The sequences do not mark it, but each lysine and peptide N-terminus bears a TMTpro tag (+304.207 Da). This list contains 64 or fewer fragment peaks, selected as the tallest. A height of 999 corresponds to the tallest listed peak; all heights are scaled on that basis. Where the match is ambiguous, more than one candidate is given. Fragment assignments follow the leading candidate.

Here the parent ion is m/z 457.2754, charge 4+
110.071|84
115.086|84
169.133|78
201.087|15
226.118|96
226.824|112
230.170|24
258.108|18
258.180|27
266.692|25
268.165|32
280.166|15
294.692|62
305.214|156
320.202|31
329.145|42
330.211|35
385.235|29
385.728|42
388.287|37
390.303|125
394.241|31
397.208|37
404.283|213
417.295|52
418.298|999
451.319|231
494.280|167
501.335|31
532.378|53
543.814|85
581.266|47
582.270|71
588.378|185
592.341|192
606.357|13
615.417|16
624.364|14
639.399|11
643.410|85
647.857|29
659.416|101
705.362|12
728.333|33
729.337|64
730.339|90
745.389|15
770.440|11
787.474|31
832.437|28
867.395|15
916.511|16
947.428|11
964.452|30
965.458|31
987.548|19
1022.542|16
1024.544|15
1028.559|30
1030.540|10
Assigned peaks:
mz,ion
110.071,imm. H
201.087,AE internal
226.118,PQ internal
258.108,EQ internal
268.165,PVA internal
294.692,y2 2+
305.214,tag ion
329.145,AEQ internal
330.211,y3 2+
385.728,y4-NH3 2+
390.303,a1
394.241,y4 2+
397.208,PVAE internal
418.298,b1
451.319,y1
494.280,y6 2+
543.814,y7 2+
588.378,y2
592.341,y8 2+
615.417,a3
643.410,b3
647.857,y9-NH3 2+
659.416,y3
770.440,y4-NH3
787.474,y4
916.511,y5
987.548,y6
What it could be:
- LPQPVAEQAHK (high, 99%)
Chemical formula: C70[13C]14H138N18[15N]4O22
Explained intensity: 68%
Bond coverage: 9 of 10
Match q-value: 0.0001
Order taken from the database: P2-Q3

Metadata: The enzyme used for digestion was trypsin. The mass spectrometer used for acquisition was Orbitrap Fusion Lumos.